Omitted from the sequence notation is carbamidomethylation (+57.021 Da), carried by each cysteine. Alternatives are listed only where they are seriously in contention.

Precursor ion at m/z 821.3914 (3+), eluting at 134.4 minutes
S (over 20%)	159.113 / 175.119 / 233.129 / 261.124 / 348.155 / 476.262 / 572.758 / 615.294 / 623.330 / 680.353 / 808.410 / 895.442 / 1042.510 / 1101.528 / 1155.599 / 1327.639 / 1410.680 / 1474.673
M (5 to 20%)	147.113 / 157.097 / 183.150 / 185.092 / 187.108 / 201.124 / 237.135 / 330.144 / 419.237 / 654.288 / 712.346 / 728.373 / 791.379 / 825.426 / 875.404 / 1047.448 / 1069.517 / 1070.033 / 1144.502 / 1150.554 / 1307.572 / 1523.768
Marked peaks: 175.119 [y1]; 419.237 [y3]; 476.262 [y4]; 623.330 [y5]; 680.353 [y6]; 808.410 [y7]; 895.442 [y8]; 1042.510 [y9]; 1155.599 [y10]; 1327.639 [y12]; 1474.673 [y13]; 1101.528 [y19^2+]; 261.124 [b2]; 348.155 [b3]; 875.404 [b7]; 1307.572 [b11]; 654.288 [b11^2+]; 791.379 [y7-NH3]; 1410.680 [y13-CH4SO]; 1523.768 [y14-CH4SO]; 330.144 [b3-H2O]; 233.129 [a2]; 157.097 [internal PS-CO]; 185.092 [internal PS]; 712.346 [internal PSYVQH]
Assignment: YPSYVQHIM[Oxidation]GDIFSQGFGPFR
Match probability: 99%
Modifications: oxidation on M9 | Molecular formula: C115H160N28O31S | Theoretical neutral mass: 2461.1525 Da | Backbone bonds with an ion: 14 of 20 | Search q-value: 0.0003 | Source protein: Urocanate hydratase (Uroc1, D3ZIC2) | Organism: Rattus norvegicus | Neutral mass: 2461.152 Da

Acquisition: Sample: Rattus norvegicus. Conditions of this sample: strain: Sprague-Dawley; material: liver; treatment: none (standard diet alone); dose: 0 mg/kg body weight; medium: standard diet; time: 12 weeks. The enzyme used for digestion was trypsin. Instrument: Q Exactive; fragmentation: HCD.